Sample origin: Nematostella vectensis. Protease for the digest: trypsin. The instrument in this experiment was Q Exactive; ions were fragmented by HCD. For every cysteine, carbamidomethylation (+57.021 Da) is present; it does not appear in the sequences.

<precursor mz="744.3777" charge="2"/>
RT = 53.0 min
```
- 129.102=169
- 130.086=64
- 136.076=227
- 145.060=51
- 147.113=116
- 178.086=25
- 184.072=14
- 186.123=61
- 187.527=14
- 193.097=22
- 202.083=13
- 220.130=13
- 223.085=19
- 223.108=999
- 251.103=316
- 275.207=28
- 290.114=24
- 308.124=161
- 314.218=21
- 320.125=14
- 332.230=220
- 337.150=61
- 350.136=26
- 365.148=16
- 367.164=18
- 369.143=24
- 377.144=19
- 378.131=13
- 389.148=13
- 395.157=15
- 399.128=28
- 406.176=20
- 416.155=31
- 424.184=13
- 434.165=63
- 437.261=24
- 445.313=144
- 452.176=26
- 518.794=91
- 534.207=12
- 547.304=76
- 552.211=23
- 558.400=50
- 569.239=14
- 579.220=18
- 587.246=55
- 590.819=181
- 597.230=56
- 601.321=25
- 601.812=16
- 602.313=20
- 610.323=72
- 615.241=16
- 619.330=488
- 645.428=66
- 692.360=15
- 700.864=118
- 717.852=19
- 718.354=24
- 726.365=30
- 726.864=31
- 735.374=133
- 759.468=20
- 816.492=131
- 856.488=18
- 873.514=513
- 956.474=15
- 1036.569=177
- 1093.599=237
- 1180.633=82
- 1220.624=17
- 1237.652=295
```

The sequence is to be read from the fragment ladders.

The uncharged mass of the precursor at m/z 744.3777 (2+) is 1486.741 Da.

Start at 19.018 (water plus a proton) and follow the y series from the C-terminus:
y1 147.113: +128.095 = K
y2 275.207: +128.094 = K
y3 332.230: +57.023 = G
y4 445.313: +113.083 = L/I
y5 558.400: +113.087 = L/I
y6 645.428: +87.028 = S
y7 759.468: +114.040 = N
y8 816.492: +57.024 = G
y9 873.514: +57.022 = G
y10 1036.569: +163.055 = Y
y11 1093.599: +57.030 = G
y12 1180.633: +87.034 = S
y13 1237.652: +57.019 = G
Interval from the last y ion to the full peptide (MH+): 250.10 = a gap, perhaps S + Y

With a proton (1.007) as the starting point, the b ladder from the N-terminus reads:
b2 251.103: +250.096 = a gap, perhaps S + Y
b3 308.124: +57.021 = G
b4 395.157: +87.033 = S
b5 452.176: +57.019 = G
b6 615.241: +163.065 = Y

That gives [gap 250.096]GSGYGGNSLLGKK; these steps do not settle the rest. L is written for L/I.

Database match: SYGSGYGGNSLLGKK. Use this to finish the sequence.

250.096 Da is SY, whose residues add up to 250.095.
The whole peptide comes to 1486.742 Da, against 1486.741 measured.

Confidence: almost certain, 99%
Marked peaks:
- 129.102: y1-H2O
- 130.086: y1-NH3
- 136.076: imm. Y
- 145.060: int GS
- 147.113: y1
- 184.072: int NS-H2O
- 186.123: int GK
- 202.083: int NS
- 223.108: a2
- 251.103: b2
- 275.207: y2
- 290.114: b3-H2O
- 308.124: b3
- 314.218: y3-H2O
- 332.230: y3
- 365.148: int YGSG
- 367.164: a4
- 377.144: b4-H2O
- 395.157: b4
- 424.184: a5
- 434.165: b5-H2O
- 437.261: y9^2
- 445.313: y4
- 452.176: b5
- 518.794: y10^2
- 547.304: y11^2
- 558.400: y5
- 587.246: a6
- 590.819: y12^2
- 597.230: b6-H2O
- 610.323: y13-H2O^2
- 615.241: b6
- 619.330: y13^2
- 645.428: y6
- 700.864: y14^2
- 735.374: prec-H2O^2
- 759.468: y7
- 816.492: y8
- 856.488: y9-NH3
- 873.514: y9
- 1036.569: y10
- 1093.599: y11
- 1180.633: y12
- 1220.624: y13-NH3
- 1237.652: y13